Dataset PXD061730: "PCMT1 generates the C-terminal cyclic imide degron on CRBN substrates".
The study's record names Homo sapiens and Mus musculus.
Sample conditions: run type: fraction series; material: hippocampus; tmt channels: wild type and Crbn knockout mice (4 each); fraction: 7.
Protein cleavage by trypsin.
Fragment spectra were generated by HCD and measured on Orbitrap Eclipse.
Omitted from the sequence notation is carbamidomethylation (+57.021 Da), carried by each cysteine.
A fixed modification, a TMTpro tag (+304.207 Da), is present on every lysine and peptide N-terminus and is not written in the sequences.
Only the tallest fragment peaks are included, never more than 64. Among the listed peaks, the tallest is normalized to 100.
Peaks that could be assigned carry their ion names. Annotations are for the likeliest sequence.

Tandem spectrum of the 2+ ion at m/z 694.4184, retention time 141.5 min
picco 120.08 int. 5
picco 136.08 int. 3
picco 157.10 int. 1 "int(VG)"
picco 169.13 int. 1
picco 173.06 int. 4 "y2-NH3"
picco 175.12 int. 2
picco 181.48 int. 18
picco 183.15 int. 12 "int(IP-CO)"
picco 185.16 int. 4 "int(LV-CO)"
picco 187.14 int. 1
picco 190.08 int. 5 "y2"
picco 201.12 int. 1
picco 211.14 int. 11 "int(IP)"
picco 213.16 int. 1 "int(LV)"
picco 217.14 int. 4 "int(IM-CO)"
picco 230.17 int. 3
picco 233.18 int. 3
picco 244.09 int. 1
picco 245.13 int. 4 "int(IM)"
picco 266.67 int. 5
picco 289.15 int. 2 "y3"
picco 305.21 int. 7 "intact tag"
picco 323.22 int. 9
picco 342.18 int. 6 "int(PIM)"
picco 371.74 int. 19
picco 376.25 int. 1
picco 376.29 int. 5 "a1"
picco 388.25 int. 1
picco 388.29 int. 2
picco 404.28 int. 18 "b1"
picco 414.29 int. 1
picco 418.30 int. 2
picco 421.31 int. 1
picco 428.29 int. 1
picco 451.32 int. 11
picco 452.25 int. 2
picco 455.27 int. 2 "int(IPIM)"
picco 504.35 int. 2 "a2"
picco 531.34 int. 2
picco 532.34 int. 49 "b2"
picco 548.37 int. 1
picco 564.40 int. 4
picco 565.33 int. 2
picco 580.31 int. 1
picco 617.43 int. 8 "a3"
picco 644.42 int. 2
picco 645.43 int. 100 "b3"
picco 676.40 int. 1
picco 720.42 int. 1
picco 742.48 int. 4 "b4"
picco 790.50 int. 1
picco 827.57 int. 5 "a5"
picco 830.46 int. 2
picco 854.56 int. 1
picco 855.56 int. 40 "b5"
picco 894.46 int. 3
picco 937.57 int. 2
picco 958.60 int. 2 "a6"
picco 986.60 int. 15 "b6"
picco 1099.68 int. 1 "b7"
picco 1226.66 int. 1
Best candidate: VQIPIMLVGN - confident
Modified residues: only the fixed ones
Calculated mass: 1386.8229 Da
Neutral mass: 1386.822 Da
Cleavage: one end was not made by the enzyme
Stretches of unproven order: G9-N10